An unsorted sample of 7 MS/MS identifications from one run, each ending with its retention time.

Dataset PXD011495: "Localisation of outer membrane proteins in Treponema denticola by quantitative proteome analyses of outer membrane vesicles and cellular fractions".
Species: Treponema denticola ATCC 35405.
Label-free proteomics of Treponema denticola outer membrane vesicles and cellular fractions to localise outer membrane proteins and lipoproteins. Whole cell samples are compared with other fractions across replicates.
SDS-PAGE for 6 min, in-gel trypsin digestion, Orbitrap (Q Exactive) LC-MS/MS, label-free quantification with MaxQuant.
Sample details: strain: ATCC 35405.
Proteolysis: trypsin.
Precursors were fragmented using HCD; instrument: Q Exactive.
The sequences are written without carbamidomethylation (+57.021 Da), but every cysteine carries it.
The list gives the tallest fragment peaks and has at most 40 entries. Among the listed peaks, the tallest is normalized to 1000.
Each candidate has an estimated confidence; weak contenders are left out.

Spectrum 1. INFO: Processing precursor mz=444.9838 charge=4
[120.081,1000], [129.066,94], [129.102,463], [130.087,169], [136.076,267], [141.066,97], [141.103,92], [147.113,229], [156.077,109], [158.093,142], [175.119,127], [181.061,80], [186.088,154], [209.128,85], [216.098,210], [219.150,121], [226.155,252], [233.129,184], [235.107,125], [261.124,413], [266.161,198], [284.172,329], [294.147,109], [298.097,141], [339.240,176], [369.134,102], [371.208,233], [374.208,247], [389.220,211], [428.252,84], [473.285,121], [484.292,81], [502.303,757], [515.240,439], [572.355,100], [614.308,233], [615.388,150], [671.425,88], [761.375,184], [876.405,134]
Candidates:
1. KPYLITNADFVACHK [0.99]
Peak annotations: {"120.081": "imm. F", "129.102": "y1-H2O", "130.087": "y1-NH3", "136.076": "imm. Y", "147.113": "y1", "158.093": "internal-NA-CO", "186.088": "internal-NA", "209.128": "b2-NH3", "216.098": "internal-TN", "226.155": "b2", "233.129": "internal-PY-CO", "261.124": "internal-PY", "266.161": "y2-H2O", "284.172": "y2", "298.097": "internal-CH", "369.134": "internal-ACH", "371.208": "b3-H2O", "374.208": "internal-PYL", "389.220": "b3", "484.292": "b4-H2O", "502.303": "b4", "515.240": "y4", "614.308": "y5", "615.388": "b5", "761.375": "y6", "876.405": "y7"}
RT (min): 52.5

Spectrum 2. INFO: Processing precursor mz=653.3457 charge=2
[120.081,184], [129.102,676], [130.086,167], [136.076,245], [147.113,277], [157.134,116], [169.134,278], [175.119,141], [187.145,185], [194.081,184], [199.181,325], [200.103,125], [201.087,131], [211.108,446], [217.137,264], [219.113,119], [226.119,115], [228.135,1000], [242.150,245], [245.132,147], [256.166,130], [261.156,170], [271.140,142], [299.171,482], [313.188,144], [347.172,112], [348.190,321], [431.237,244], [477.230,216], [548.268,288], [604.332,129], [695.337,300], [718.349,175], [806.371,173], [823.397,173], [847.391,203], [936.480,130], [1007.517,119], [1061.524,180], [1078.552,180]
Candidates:
1. VQAAIQFAESNK [0.99]
Peak annotations: {"120.081": "imm. F", "129.102": "y1-H2O", "130.086": "y1-NH3", "147.113": "y1", "200.103": "internal-QA", "201.087": "internal-AE", "211.108": "b2-NH3", "219.113": "internal-FA", "228.135": "b2", "242.150": "internal-IQ", "256.166": "internal-AAI", "261.156": "y2", "271.140": "internal-QAA", "299.171": "b3", "313.188": "internal-AIQ", "347.172": "internal-QFA", "348.190": "y3", "477.230": "y4", "548.268": "y5", "695.337": "y6", "806.371": "y7-NH3", "823.397": "y7", "936.480": "y8", "1007.517": "y9", "1061.524": "y10-NH3", "1078.552": "y10"}
RT (min): 47.2

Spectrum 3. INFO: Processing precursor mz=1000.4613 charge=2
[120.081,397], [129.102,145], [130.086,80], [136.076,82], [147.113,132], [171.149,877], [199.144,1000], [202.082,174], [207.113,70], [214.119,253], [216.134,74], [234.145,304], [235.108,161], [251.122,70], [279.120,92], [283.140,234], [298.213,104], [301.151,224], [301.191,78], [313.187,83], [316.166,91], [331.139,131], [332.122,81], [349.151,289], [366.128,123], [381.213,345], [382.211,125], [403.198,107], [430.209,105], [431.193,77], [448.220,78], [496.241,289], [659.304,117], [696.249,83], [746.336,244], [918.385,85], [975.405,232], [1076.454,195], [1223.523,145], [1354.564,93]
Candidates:
1. VVVNSFMFTGGDSYDFSK [0.99]
Peak annotations: {"120.081": "imm. F", "129.102": "y1-H2O", "130.086": "y1-NH3", "136.076": "imm. Y", "147.113": "y1", "171.149": "a2", "199.144": "b2", "202.082": "internal-NS", "207.113": "internal-SF-CO", "214.119": "internal-VN", "216.134": "y2-H2O", "234.145": "y2", "235.108": "internal-SF", "283.140": "internal-VNS-H2O", "298.213": "b3", "301.151": "internal-VNS", "313.187": "internal-VVN", "331.139": "internal-NSF-H2O", "349.151": "internal-NSF", "366.128": "internal-DSY", "381.213": "y3", "448.220": "internal-VNSF", "496.241": "y4", "659.304": "y5", "746.336": "y6", "918.385": "y8", "975.405": "y9", "1076.454": "y10", "1223.523": "y11", "1354.564": "y12"}
RT (min): 76.7

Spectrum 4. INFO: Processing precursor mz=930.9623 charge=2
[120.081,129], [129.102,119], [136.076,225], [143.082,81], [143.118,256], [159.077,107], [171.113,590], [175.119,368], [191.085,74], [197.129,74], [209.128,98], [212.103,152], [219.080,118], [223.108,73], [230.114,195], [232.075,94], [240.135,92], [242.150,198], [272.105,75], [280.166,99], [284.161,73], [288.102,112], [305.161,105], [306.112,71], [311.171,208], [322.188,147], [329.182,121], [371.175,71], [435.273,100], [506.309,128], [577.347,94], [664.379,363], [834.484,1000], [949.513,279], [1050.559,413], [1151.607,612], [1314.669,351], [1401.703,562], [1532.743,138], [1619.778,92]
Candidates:
1. VAASMSYTTDGISAAIFR [0.99]
Peak annotations: {"120.081": "imm. F", "136.076": "imm. Y", "143.082": "internal-AA", "143.118": "a2", "159.077": "internal-AS", "171.113": "b2", "175.119": "y1", "191.085": "internal-SM-CO", "212.103": "internal-AAS-H2O", "219.080": "internal-SM", "230.114": "internal-AAS", "242.150": "b3", "288.102": "internal-SMS-H2O", "305.161": "y2-NH3", "306.112": "internal-SMS", "311.171": "b4-H2O", "322.188": "y2", "329.182": "b4", "435.273": "y3", "506.309": "y4", "577.347": "y5", "664.379": "y6", "834.484": "y8", "949.513": "y9", "1050.559": "y10", "1151.607": "y11", "1314.669": "y12", "1401.703": "y13", "1532.743": "y14", "1619.778": "y15"}
RT (min): 76.4

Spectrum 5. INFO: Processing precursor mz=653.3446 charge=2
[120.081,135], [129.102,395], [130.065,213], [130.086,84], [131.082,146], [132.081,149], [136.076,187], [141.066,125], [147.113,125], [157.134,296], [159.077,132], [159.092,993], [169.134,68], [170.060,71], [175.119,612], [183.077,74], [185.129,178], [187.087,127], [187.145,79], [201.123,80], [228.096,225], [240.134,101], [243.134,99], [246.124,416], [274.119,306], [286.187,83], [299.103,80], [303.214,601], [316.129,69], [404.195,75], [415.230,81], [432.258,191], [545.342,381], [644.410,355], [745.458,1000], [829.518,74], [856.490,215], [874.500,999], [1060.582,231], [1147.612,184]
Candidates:
1. GTSWETVIEKR [0.99]
Peak annotations: {"131.082": "a2", "141.066": "b2-H2O", "159.077": "b2", "159.092": "imm. W", "175.119": "y1", "201.123": "internal-TV", "228.096": "b3-H2O", "243.134": "internal-IE", "246.124": "internal-SW-CO", "274.119": "internal-SW", "286.187": "y2-NH3", "303.214": "y2", "316.129": "internal-WE", "415.230": "y3-NH3", "432.258": "y3", "545.342": "y4", "644.410": "y5", "745.458": "y6", "856.490": "y7-H2O", "874.500": "y7", "1060.582": "y8", "1147.612": "y9"}
RT (min): 50.6

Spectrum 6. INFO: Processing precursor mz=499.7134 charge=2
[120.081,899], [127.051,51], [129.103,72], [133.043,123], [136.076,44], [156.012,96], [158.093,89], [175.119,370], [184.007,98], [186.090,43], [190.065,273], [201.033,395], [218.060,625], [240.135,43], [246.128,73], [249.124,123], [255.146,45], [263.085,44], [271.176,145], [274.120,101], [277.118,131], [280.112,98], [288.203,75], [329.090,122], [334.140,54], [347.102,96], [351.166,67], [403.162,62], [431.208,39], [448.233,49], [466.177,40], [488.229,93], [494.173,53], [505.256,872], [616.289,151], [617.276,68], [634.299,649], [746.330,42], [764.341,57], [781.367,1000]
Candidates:
1. GCFEGCIR [0.99]
Peak annotations: {"120.081": "imm. F", "133.043": "imm. C(cam)", "158.093": "y1-NH3", "175.119": "y1", "190.065": "a2", "218.060": "b2", "246.128": "internal-CI-CO", "249.124": "internal-FE-CO", "271.176": "y2-NH3", "274.120": "internal-CI", "277.118": "internal-FE", "288.203": "y2", "329.090": "internal-EGC-H2O", "334.140": "internal-FEG", "347.102": "internal-EGC", "431.208": "y3-NH3", "448.233": "y3", "466.177": "a4", "488.229": "y4-NH3", "494.173": "b4", "505.256": "y4", "616.289": "y5-H2O", "617.276": "y5-NH3", "634.299": "y5", "764.341": "y6-NH3", "781.367": "y6"}
RT (min): 35.4

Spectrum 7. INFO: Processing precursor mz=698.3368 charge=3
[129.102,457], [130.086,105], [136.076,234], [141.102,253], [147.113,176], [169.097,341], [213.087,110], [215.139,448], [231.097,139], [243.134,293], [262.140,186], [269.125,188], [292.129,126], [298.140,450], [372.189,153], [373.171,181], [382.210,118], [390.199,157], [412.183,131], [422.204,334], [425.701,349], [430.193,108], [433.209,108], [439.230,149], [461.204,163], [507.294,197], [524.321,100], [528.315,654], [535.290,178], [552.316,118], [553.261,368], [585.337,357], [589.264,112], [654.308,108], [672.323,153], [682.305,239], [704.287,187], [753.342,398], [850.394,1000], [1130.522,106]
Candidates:
1. IEDGKEVETEIPAEYQDK [0.99]
Peak annotations: {"129.102": "y1-H2O", "130.086": "y1-NH3", "136.076": "imm. Y", "141.102": "internal-PA-CO", "147.113": "y1", "169.097": "internal-PA", "213.087": "internal-ET-H2O", "215.139": "a2", "231.097": "internal-ET", "243.134": "b2", "262.140": "y2", "292.129": "internal-YQ", "298.140": "internal-PAE", "372.189": "y3-H2O", "373.171": "y3-NH3", "390.199": "y3", "425.701": "y7 2+", "430.193": "internal-EDGK", "461.204": "internal-PAEY", "553.261": "y4", "589.264": "internal-PAEYQ", "654.308": "b6-H2O", "672.323": "b6", "682.305": "y5", "704.287": "internal-PAEYQD", "753.342": "y6", "850.394": "y7", "1130.522": "b10"}
RT (min): 48.8